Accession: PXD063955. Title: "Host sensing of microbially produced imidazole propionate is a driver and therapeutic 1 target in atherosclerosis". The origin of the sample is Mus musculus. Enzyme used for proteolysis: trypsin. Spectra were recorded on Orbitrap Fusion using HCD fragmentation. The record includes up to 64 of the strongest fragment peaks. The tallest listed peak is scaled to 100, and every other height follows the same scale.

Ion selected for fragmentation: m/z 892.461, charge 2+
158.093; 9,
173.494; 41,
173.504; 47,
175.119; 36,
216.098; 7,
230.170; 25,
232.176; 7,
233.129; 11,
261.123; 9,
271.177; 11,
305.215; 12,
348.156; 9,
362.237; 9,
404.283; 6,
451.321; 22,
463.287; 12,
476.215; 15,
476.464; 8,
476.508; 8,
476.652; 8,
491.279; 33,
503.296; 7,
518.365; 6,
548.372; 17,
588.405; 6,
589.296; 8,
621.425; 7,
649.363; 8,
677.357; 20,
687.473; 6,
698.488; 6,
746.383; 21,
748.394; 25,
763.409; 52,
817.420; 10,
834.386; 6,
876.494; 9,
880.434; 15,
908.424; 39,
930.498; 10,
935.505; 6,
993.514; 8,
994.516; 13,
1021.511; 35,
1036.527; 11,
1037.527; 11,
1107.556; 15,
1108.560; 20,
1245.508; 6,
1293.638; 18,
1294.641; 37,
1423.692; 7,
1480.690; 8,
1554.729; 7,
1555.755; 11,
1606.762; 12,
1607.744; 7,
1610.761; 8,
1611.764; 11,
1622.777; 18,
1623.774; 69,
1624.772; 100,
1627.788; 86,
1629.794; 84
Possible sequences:
* [TMTpro]-GEWAC[Carbamidomethyl]IPYSQLR 0.99
Modifications: a TMTpro tag on the N-terminus and carbamidomethylation on C5; Bonds covered: 8 of 11; Protein match: Fibronectin (Fn1, P11276); Species: Mus musculus
Marked peaks: y1-NH3 = 158.093; y1 = 175.119; y2-NH3 = 271.177; whole tag = 305.215; int PYS = 348.156; b1 = 362.237; a2 = 463.287; int PYSQ = 476.215; b2 = 491.279; y4 = 503.296; int PYSQL = 589.296; a3 = 649.363; b3 = 677.357; y6-NH3 = 746.383; b4 = 748.394; y6 = 763.409; y7 = 876.494; a5 = 880.434; b5 = 908.424; a6 = 993.514; b6 = 1021.511; y8 = 1036.527; y8+i = 1037.527; y9 = 1107.556; y9+i = 1108.560; y10 = 1293.638